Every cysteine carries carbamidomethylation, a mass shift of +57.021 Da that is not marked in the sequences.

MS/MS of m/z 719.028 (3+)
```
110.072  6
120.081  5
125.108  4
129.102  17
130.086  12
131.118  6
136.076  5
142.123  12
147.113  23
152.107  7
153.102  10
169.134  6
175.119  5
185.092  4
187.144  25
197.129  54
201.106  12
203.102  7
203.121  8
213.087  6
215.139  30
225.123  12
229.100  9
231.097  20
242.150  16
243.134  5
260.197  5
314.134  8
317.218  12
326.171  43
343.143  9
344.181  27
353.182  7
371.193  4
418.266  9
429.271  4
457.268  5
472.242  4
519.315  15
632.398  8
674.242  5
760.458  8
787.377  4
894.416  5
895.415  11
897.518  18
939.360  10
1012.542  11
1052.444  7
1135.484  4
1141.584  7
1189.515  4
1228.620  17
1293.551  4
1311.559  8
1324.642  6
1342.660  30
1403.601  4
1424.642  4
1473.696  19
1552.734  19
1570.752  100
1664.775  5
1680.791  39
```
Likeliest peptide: LTELQPMNSEDHQITTGIK 0.99
Mods: none
Explained intensity: 83%
Order not fixed by the main ion series: L1-T2
Peak identities: y14 at 1570.75; b2-H2O at 197.13; b3-H2O at 326.17; y15-H2O at 1680.79; y12 at 1342.66; b2 at 215.14; b3 at 344.18; a2 at 187.14; y1 at 147.11; internal-TE at 231.10; y13 at 1473.70; y14-H2O at 1552.73; y8 at 897.52; y11 at 1228.62; y1-H2O at 129.10; internal-LQ at 242.15; y5 at 519.32; y3 at 317.22; internal-PM-CO at 201.11; internal-EL-H2O at 225.12; y1-NH3 at 130.09; y9 at 1012.54; y4 at 418.27; internal-PMN at 343.14; internal-PM at 229.10; y7 at 760.46; y6 at 632.40; internal-TT at 203.10; y10 at 1141.58; internal-ELQ-H2O at 353.18; internal-TE-H2O at 213.09; y12-H2O at 1324.64; immonium H at 110.07; b4 at 457.27; internal-EL at 243.13; y2 at 260.20; internal-PMNSED at 674.24; internal-TELQ at 472.24; a4 at 429.27; internal-TT-H2O at 185.09; internal-ELQ at 371.19

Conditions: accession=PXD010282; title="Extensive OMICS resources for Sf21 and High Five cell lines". The study's record names Spodoptera frugiperda and Trichoplusia ni. Recorded for this sample: strain: Sf21; material: cells; extract: tryptic peptides, high pH reversed-phase prefractionated; method: MaxQuant Andromeda peak list, HCD FTMS. Digestion was done with trypsin. Charge deconvolution was applied to those fragments whose charge was readable.